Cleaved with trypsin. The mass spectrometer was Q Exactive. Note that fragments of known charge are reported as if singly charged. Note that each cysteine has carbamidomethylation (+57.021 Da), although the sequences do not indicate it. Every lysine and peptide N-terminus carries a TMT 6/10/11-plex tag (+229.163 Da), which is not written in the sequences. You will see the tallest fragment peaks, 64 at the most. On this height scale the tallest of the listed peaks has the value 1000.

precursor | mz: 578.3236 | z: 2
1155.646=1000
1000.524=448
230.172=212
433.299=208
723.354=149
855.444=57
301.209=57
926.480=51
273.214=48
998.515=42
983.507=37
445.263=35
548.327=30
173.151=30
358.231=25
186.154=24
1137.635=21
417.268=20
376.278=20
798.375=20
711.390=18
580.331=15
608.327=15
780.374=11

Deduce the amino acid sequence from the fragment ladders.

The neutral mass is 1154.633 Da for the 2+ precursor at m/z 578.3236.

Reading the y ions from the C-terminus, with water plus a proton (19.018) as the start:
y1 376.278: +357.260 = K(+229.16)
y2 433.299: +57.021 = G
y3 548.327: +115.028 = D
y4 711.390: +163.063 = Y
y6 855.444: +144.054 = perhaps G + S (order unknown)
Spacing between the final y ion and MH+: 300.20 = A with the terminal +229.16

The b ions, taken from the N-terminus, build up from a proton (1.007):
b1 301.209: +300.202 = A with the terminal +229.16
b2 358.231: +57.022 = G
b3 445.263: +87.032 = S
b4 608.327: +163.064 = Y
b5 723.354: +115.027 = D
b6 780.374: +57.020 = G
Subtract the last b ion from the whole peptide (MH+, less water): 357.26 = K(+229.16)

Sequence matched: AGSYDGK (theoretical mass 1154.634 Da).

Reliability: 0.99
Explained peaks:
1155.646 → precursor
230.172 → whole tag
433.299 → y2
723.354 → b5
855.444 → y6
301.209 → b1
273.214 → a1
445.263 → b3
548.327 → y3
358.231 → b2
417.268 → a3
376.278 → y1
711.390 → y4
580.331 → a4
608.327 → b4
780.374 → b6